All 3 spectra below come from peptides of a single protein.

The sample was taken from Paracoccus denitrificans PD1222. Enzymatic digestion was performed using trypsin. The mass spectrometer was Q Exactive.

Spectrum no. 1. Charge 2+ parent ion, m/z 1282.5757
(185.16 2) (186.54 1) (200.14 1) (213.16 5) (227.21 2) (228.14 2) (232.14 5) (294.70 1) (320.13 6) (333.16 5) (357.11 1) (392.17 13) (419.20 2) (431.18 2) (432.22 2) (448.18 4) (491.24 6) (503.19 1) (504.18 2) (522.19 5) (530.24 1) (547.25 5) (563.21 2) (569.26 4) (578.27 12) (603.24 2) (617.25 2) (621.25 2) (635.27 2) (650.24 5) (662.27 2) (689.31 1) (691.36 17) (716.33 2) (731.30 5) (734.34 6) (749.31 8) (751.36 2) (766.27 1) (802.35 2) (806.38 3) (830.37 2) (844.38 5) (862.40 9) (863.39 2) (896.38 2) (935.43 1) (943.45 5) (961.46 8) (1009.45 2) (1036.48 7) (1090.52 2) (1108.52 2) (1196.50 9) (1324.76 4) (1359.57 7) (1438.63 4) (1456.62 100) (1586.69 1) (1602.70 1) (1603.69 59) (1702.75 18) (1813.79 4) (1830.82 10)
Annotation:
mz,ion
232.14,y2+
392.17,y3+
491.24,y4+
578.27,y5+
691.36,y6+
806.38,y7+
935.43,y8+
1036.48,y9+
1196.50,y10+
1359.57,y11+
1456.62,y12+
1603.69,y13+
802.35,y13++
1702.75,y14+
1830.82,y15+
213.16,b2+
530.24,b5+
734.34,b7+
862.40,b8+
961.46,b9+
1108.52,b10+
1438.63,y12-H2O+
1586.69,y13-NH3+
1813.79,y15-NH3+
1009.45,y17-NH3++
569.26,b6-H2O+
716.33,b7-H2O+
844.38,b8-H2O+
943.45,b9-H2O+
1090.52,b10-H2O+
185.16,a2+
200.14,int. QV-CO
228.14,int. QV
320.13,int. DGF
333.16,int. GFQ
431.18,int. LSDD
432.22,int. GFQV
448.18,int. DGFQ
766.27,int. PYC(+57.02)TED
Candidate: VLSDDGFQVFPYC(+57.02)TEDLSVC(+57.02)GR
P(correct): 99%

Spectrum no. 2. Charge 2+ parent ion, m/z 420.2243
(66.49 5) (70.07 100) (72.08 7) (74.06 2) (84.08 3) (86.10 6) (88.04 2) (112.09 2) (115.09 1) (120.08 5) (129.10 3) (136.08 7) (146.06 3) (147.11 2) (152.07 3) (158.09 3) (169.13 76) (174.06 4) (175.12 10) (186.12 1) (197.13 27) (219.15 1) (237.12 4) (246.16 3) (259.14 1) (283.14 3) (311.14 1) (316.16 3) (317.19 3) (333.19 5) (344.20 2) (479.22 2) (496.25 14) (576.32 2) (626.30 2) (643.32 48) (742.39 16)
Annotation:
mz,ion
175.12,y1+
333.19,y3+
496.25,y4+
643.32,y5+
742.39,y6+
197.13,b2+
344.20,b3+
158.09,y1-NH3+
259.14,y2-NH3+
316.16,y3-NH3+
479.22,y4-NH3+
626.30,y5-NH3+
169.13,a2+
283.14,int. FY-CO
311.14,int. FY
70.07,imm. P
72.08,imm. V
74.06,imm. T
112.09,imm. R-NH3
120.08,imm. F
136.08,imm. Y
Candidate: PVFYGTR
P(correct): 99%

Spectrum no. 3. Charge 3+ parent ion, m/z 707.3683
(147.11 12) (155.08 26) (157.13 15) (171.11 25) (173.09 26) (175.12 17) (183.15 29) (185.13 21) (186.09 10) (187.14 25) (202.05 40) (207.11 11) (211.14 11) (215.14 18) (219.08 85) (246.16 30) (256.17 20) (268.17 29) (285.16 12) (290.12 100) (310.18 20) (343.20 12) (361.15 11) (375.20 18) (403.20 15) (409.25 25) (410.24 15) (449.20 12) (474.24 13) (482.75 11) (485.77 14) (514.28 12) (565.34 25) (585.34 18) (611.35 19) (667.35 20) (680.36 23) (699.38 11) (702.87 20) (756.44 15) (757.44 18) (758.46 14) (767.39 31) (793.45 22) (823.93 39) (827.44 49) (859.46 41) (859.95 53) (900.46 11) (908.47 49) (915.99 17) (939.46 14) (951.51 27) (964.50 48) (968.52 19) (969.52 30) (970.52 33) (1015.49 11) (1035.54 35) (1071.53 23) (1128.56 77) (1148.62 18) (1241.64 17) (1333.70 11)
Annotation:
mz,ion
175.12,y1+
246.16,y2+
375.20,y3+
585.34,y5+
699.38,y6+
827.44,y8+
964.50,y9+
482.75,y9++
1035.54,y10+
1148.62,y11+
1333.70,y13+
667.35,y13++
702.87,y14++
767.39,y15++
823.93,y16++
859.46,y17++
915.99,y18++
951.51,y19++
219.08,b2+
290.12,b3+
403.20,b4+
474.24,b5+
155.08,b2-CH4SO+
410.24,b5-CH4SO+
157.13,int. AL-CO
183.15,int. PI-CO
185.13,int. AL
186.09,int. GQ
211.14,int. PI
256.17,int. ALA
859.95,y17++ M+1
Candidate: AM(+15.99)ALAIEAGQLAHGANPIEAR
P(correct): 99%

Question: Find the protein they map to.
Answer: Thiazole synthase (thiG, A1AY12).

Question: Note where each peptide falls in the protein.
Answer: PVFYGTR (2-8), VLSDDGFQVFPYCTEDLSVCGR (116-137), AMALAIEAGQLAHGANPIEAR (218-238).

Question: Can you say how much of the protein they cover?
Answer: Coverage 20% (50/254 residues).